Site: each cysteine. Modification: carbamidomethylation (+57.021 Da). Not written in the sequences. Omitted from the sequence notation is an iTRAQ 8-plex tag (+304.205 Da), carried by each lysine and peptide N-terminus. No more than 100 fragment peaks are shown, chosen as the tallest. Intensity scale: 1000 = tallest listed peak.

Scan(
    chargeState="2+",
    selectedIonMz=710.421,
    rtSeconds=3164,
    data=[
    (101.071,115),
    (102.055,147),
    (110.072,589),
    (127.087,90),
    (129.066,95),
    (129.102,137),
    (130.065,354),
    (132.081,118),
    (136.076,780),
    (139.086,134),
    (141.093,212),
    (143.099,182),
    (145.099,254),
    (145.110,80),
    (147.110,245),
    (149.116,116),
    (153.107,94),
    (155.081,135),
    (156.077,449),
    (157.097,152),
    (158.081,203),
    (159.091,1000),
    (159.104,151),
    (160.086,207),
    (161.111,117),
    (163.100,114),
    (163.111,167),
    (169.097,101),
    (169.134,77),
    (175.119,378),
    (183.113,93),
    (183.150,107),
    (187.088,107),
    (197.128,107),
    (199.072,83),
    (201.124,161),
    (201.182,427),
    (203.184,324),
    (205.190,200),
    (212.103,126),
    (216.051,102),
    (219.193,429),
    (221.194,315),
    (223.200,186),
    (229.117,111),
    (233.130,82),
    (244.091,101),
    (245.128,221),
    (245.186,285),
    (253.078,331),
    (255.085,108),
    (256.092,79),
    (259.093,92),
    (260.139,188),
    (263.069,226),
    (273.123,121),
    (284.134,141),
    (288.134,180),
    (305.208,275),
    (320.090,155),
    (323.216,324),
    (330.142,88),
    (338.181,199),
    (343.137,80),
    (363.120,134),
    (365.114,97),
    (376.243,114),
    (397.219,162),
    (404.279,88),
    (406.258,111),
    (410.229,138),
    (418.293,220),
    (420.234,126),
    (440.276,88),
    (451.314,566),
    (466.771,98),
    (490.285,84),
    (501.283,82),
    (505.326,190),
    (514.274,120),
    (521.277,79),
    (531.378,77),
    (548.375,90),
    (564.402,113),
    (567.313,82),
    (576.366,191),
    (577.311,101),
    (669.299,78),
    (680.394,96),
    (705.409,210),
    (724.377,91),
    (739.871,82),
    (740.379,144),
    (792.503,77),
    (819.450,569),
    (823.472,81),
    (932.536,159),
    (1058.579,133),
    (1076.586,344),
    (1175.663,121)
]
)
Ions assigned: 245.186 [y2]; 406.258 [b1]; 505.326 [b2]; 576.366 [b3]; 705.409 [b4]; 819.450 [b5]; 932.536 [b6]; 1076.586 [b8]; 1175.663 [b9]; 1058.579 [b8-18]; 548.375 [a3]; 102.055 [immonium E]
Best candidate: TVAENISGVIL (fairly high)
Mods: only the fixed ones
Calculated monoisotopic mass: 1418.8287 Da
Backbone bonds with an ion: 8 of 10
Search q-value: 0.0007
Order taken from the database: S7-G8

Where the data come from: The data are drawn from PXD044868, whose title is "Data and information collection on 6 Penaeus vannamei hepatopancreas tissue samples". Sample: Penaeus vannamei. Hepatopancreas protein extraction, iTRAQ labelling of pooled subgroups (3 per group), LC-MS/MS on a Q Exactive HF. Conditions of this sample: material: hepatopancreas; treatment: white spot syndrome virus infection; time: 12 h post infection. The peptides result from digestion with trypsin. Instrument of acquisition: Q Exactive HF.